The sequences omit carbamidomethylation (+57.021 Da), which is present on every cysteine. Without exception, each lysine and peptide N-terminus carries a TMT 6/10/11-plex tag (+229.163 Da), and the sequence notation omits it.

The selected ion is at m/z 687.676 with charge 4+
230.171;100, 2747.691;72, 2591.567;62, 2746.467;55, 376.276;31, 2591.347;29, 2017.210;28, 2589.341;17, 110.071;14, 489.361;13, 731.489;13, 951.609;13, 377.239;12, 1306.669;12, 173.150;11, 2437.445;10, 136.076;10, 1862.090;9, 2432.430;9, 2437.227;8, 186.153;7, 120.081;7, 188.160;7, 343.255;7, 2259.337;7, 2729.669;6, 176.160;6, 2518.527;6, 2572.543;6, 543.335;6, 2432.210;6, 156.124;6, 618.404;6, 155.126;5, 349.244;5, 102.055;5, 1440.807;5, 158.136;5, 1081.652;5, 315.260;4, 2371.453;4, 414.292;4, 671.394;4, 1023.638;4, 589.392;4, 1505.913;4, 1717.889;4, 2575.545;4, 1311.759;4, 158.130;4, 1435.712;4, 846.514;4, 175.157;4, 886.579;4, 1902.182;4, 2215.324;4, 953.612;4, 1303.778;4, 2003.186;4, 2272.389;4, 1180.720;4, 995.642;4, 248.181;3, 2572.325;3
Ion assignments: 376.276 y1 +K | 489.361 y2 +L | 618.404 y3 +E | 731.489 y4 +L | 846.514 y5 +D | 2272.389 y14 | 2371.453 y15 +V | 377.239 b1 +F | 589.392 b3 +VI | 1303.778 b8 | 1902.182 b11 +KLQ | 2017.210 b12 +D | 2259.337 b14 +LE | 349.244 a1 | 2747.691 precursor | 102.055 Imm-E | 120.081 Imm-F | 230.171 cleaved tag
Candidate: FVIGKNGEKLQDLELK
Estimated confidence: confident
PTMs: only the fixed ones
Formula: C115[13C]16H219N25[15N]4O33
Monoisotopic mass: 2746.6768 Da
Source protein: Vigilin (HDLBP, Q00341)
Position in protein: 164-179
Taxon: Homo sapiens
Measured neutral mass: 2746.675 Da

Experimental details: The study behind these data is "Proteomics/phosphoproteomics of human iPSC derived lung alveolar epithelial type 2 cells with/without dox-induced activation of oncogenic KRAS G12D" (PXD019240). Source organism: Homo sapiens. The sample: strain: iPSC line with NKX2-1 GFP and SFTPC tdTomato reporters; material: iPSC-derived alveolar epithelial type 2 cells; genotype: doxycycline-inducible KRAS G12D in AAVS1; extract: whole proteome; tmt mix: doxycycline vs vehicle. Digested with trypsin. Instrument of acquisition: Q Exactive HF-X. Fragment peaks have been charge-reduced to 1+ wherever their charge could be determined.